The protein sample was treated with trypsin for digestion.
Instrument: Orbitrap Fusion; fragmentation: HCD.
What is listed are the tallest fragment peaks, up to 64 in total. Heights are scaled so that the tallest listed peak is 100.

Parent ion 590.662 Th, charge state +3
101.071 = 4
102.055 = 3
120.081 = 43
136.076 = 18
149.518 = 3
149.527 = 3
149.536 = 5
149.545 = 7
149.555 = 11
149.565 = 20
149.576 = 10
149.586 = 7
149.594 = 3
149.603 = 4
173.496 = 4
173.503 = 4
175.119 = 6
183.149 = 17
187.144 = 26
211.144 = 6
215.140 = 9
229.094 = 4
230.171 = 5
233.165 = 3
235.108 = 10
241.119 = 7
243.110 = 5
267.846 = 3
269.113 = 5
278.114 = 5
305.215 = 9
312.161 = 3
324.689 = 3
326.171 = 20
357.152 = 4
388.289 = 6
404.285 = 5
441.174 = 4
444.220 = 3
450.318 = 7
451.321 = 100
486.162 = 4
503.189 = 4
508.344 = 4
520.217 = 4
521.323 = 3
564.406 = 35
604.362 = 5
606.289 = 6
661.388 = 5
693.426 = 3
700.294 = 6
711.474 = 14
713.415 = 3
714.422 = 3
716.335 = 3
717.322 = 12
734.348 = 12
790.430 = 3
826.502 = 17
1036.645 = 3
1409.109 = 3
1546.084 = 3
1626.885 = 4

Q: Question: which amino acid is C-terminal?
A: Lysine [K].

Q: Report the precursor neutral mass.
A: By the relation M = (m/z − 1.00728) × 3, M is 1768.964 Da.

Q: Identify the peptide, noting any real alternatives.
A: TLYNNQPIDFLK[+304.2071]
Reliability: firm, 99%
Other possibilities: none close

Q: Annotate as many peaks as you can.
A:
451.321 → y1
120.081 → immonium F
564.406 → y2
187.144 → a2
326.171 → internal-PID
136.076 → immonium Y
826.502 → y4
183.149 → internal-PI-CO
711.474 → y3
717.322 → b6-NH3
734.348 → b6
215.140 → b2
305.215 → whole tag
211.144 → internal-PI
606.289 → b5
243.110 → internal-NQ
278.114 → internal-YN
101.071 → immonium Q
520.217 → internal-YNNQ
357.152 → internal-NNQ
229.094 → internal-NN
716.335 → b6-H2O
1036.645 → y6

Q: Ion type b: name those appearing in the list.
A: b2, b5 and b6.

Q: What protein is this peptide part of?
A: Bleomycin hydrolase (Blmh, Q8R016), residues 298 to 309.

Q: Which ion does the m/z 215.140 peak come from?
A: m/z 215.140 is due to b2, that is, the first 2 residues (TL), charge 1+.